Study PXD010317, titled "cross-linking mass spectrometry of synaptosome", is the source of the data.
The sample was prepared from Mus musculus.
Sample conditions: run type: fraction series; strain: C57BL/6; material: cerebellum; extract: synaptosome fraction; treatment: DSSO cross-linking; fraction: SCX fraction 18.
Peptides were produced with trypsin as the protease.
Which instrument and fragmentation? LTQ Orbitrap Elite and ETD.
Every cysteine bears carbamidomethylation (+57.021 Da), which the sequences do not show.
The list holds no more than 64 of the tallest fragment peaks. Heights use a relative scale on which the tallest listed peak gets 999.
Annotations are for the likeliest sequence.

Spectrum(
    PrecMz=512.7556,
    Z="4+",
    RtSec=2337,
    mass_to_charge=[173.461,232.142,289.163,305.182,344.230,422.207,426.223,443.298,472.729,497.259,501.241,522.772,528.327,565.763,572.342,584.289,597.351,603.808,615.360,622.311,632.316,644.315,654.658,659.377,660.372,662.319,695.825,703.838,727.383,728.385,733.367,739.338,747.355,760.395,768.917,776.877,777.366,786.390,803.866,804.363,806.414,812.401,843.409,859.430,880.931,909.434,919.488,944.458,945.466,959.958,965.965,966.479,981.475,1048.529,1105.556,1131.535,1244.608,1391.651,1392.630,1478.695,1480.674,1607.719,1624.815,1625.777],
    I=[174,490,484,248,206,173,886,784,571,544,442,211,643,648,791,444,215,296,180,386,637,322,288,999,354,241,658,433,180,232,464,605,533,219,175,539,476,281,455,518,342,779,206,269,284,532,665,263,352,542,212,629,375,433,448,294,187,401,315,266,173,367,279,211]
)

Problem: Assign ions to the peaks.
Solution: {"305.182": "y3", "859.430": "y9", "232.142": "z2", "289.163": "z3", "426.223": "z4", "497.259": "z5", "584.289": "z6", "786.390": "z8", "843.409": "z9", "422.207": "z9²⁺", "944.458": "z10", "472.729": "z10²⁺", "501.241": "z11²⁺", "565.763": "z12²⁺", "622.311": "z13²⁺", "695.825": "z14²⁺", "739.338": "z15²⁺", "803.866": "z16²⁺", "965.965": "z19²⁺", "644.315": "z19³⁺", "344.230": "c3", "443.298": "c4", "572.342": "c5", "659.377": "c6", "806.414": "c7", "919.488": "c8", "1048.529": "c9", "1105.556": "c10", "603.808": "c11²⁺", "632.316": "c12²⁺", "733.367": "c14²⁺", "776.877": "c15²⁺", "812.401": "c16²⁺", "880.931": "c17²⁺", "909.434": "c18²⁺", "959.958": "c19²⁺", "945.466": "z10+H", "1131.535": "z12+H", "1244.608": "z13+H", "1391.651": "z14+H", "1607.719": "z16+H", "804.363": "z16²⁺+i"}

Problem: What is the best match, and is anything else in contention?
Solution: TKPVESM[+15.9949]LEGTGTTSAHGTK [high, 99%]

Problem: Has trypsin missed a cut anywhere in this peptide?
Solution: Missed cleavages: none.

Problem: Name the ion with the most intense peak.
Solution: m/z 659.377 is c6: the first 6 residues (TKPVES), charge 1+.

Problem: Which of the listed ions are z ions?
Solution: z2, z3, z4, z5, z6, z8, z9, z10, z11, z12, z13, z14, z15, z16 and z19.